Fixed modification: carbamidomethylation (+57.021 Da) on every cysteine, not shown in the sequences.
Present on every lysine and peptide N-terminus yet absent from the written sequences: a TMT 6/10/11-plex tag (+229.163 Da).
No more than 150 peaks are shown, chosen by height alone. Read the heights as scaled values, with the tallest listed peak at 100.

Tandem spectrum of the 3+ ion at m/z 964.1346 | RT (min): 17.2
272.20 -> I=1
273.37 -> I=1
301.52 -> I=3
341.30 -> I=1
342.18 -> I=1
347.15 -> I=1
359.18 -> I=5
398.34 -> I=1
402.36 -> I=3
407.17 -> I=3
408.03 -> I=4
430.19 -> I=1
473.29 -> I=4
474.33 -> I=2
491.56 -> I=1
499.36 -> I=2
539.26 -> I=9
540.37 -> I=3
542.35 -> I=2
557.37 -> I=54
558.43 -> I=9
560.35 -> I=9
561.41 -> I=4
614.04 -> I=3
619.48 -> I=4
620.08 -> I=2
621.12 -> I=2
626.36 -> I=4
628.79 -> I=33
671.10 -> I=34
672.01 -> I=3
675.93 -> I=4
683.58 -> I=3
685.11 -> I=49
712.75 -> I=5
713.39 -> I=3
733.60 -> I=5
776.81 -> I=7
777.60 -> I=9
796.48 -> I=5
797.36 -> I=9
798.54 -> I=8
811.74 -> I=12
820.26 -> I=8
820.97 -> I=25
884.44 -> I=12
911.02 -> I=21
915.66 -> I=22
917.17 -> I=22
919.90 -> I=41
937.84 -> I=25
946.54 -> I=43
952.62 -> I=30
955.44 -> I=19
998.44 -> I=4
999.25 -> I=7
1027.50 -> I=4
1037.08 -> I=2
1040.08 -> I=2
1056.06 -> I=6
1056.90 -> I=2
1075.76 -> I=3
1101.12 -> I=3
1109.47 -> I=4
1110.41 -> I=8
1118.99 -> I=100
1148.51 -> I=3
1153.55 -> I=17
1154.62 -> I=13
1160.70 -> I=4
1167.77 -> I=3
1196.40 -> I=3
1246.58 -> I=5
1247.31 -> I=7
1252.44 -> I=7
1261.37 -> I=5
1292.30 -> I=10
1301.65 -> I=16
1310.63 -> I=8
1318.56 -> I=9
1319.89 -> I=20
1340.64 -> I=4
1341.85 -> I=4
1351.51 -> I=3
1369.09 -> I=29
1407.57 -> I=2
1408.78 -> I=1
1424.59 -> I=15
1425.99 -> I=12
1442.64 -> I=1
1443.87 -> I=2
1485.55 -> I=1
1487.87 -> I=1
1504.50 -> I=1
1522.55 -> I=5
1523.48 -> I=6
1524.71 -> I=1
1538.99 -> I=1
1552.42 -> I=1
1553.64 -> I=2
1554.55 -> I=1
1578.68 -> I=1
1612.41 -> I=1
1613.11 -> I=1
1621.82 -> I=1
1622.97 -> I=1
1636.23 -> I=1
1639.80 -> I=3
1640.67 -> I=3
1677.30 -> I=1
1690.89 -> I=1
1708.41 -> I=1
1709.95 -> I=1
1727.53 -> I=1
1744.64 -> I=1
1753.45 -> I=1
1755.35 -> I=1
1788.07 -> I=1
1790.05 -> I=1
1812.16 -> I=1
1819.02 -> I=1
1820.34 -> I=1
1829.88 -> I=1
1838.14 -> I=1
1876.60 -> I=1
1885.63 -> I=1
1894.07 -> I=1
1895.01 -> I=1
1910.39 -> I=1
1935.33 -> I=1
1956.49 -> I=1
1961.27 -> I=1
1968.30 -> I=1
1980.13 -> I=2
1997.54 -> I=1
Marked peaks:
m/z 557.37: y5
m/z 1425.99: y15
m/z 301.52: b1
m/z 402.36: b2
m/z 628.79: b11++
m/z 1369.09: b12
m/z 685.11: b12++
m/z 733.60: b13++
m/z 919.90: b17++
m/z 955.44: b18++
m/z 1027.50: b20++
m/z 683.58: y7-H3PO4
m/z 621.12: y14-H3PO4++
m/z 1196.40: y26-H3PO4++
m/z 811.74: b15-H2O++
m/z 1118.99: b23-H3PO4++
m/z 1261.37: b26-H3PO4++
m/z 558.43: y5 isotope
Candidate peptides:
  ATASPRPSSGNIPSSPTASGGGS(ph)PTSPR (probable)
  ATASPRPSSGNIPSSPTASGGGSPTS(ph)PR (unlikely)
The fragments leave the site open.
Calculated mass: 2889.3821 Da | Error: -0.0 ppm | Intensity explained: 39% | Bond coverage: 9 of 27 | Protein: Bridging integrator 2 (BIN2, Q9UBW5) | Neutral mass: 2889.382 Da

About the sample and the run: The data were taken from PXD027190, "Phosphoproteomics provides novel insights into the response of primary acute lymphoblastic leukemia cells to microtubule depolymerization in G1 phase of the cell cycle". The analysed material came from Homo sapiens. Recorded for this sample: strain: ALL-5 primary acute lymphoblastic leukemia cells; material: cells (G1 phase, elutriated); health: acute lymphoblastic leukemia; medium: Iscove's Modified Dulbecco's Medium with supplements; extract: phosphopeptide enriched (TiO2 and Fe-NTA). Protease for the digest: trypsin. Mass spectrometer: Orbitrap Fusion Lumos. Fragments were measured at unit resolution, so match them within 0.5 m/z.